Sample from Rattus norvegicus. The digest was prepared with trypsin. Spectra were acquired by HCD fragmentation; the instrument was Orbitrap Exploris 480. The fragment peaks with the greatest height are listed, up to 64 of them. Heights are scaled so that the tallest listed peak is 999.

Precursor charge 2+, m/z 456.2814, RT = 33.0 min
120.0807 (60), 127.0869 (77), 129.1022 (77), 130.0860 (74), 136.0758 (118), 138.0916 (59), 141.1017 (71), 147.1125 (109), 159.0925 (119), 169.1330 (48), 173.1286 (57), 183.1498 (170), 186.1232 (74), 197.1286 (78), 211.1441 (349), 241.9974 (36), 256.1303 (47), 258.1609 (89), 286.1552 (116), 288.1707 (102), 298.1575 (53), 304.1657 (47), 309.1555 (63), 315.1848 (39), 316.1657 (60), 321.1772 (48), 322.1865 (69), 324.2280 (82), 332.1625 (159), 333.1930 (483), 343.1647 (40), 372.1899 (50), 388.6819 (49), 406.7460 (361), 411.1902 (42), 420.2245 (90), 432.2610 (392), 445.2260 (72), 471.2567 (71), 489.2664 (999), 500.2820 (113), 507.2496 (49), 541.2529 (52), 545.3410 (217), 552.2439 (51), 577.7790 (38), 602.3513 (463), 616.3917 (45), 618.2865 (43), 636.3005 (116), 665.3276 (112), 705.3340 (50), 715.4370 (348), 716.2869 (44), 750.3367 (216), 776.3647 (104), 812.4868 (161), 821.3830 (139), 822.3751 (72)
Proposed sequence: VPLIPASSK, near certain, 99%
Modifications: none | Chemical formula: C42H74N10O12 | Theoretical neutral mass: 910.5488 Da | Error: -0.6 ppm | Explained intensity: 39% | Cleavages seen: 6 of 8 | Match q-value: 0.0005 | Protein's organism: Rattus norvegicus
Assigned peaks: 489.27 -> y5 | 602.35 -> y6 | 406.75 -> y8++ | 715.44 -> y7 | 812.49 -> y8 | 147.11 -> y1 | 324.23 -> int(PLI) | 197.13 -> b2 | 129.10 -> y1-H2O | 130.09 -> y1-NH3 | 471.26 -> y5-H2O | 169.13 -> a2 | 321.18 -> y3 | 256.13 -> int(PAS)